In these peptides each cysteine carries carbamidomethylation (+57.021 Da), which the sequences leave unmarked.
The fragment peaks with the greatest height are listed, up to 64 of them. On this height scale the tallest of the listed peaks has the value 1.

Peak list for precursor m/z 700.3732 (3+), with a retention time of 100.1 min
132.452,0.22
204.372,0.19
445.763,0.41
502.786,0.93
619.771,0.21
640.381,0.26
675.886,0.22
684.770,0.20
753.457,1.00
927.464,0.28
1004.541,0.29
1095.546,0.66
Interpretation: (+43.01)-VRVELLHNPAFCSLATTK
Confidence: 0.30
Close rivals: n/a
Fragment annotation: 445.763 -> b7++, 502.786 -> b8++, 640.381 -> b5, 753.457 -> b6, 927.464 -> y8, 1095.546 -> y10

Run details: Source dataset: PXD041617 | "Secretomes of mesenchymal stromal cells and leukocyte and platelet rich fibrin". Sample from Homo sapiens. Conditions of this sample: material: L-PRF conditioned medium; extract: conditioned medium, 3 kDa ultrafiltration. The proteins had been digested by trypsin. The measurements used LTQ Orbitrap Elite as the mass spectrometer and HCD for fragmentation.